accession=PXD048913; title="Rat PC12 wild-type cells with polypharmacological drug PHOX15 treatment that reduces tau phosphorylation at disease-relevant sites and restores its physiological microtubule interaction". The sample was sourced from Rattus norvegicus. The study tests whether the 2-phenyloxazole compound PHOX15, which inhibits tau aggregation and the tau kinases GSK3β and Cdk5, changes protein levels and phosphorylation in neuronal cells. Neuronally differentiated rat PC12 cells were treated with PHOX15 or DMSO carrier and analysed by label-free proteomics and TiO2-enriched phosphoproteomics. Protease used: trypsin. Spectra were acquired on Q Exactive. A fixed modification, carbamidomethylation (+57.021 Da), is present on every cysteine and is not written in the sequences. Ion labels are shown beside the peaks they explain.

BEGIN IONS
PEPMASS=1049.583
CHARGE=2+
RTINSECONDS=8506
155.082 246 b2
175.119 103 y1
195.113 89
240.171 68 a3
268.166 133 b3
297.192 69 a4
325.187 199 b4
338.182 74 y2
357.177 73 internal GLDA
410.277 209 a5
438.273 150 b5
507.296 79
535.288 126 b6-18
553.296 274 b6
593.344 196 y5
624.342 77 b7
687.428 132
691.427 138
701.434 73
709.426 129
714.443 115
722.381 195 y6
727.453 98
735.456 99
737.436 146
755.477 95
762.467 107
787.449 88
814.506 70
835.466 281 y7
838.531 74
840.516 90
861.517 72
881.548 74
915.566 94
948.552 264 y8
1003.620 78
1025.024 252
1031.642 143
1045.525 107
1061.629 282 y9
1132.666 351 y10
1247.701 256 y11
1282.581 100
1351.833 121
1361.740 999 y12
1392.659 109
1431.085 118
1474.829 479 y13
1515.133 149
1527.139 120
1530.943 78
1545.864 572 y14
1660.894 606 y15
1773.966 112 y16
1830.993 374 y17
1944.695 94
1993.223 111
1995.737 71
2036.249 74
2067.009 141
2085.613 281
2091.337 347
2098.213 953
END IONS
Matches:
1. PGIGLDAINDALLLEAAIYR (confidence 0.99)
Matched intensity: 56%
Order taken from the database: P1-G2, A16-I18